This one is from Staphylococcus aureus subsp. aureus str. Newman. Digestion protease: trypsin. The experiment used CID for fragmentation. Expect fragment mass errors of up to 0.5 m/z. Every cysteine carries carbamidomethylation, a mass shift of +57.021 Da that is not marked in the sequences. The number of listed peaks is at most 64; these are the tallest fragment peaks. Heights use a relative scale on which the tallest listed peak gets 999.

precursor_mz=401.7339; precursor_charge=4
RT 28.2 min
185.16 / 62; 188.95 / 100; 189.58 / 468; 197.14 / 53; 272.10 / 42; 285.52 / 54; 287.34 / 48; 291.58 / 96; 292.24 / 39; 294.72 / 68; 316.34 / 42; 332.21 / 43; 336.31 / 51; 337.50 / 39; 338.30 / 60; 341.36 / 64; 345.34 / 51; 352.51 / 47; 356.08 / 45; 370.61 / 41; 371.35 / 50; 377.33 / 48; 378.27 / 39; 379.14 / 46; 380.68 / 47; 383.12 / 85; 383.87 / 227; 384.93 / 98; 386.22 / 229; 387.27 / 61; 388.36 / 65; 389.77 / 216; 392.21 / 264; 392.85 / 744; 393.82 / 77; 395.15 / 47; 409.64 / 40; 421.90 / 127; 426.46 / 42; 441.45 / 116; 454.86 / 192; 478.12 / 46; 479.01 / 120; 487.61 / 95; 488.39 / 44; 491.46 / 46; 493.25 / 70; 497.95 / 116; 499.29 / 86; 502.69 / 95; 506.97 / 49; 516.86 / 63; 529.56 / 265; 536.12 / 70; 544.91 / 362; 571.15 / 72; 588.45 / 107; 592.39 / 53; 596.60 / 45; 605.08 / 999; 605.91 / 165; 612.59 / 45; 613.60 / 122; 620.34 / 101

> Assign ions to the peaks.
y1: 185.16
y3 2+: 189.58
b3: 341.36
b8-H2O 2+: 441.45
y4: 493.25
b9-H2O 2+ or y9-H2O 2+: 497.95
b11-H2O 2+: 605.08

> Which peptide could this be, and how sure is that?
QLVNHGHILVDGK[+8.0142]R[+10.0083] [0.90]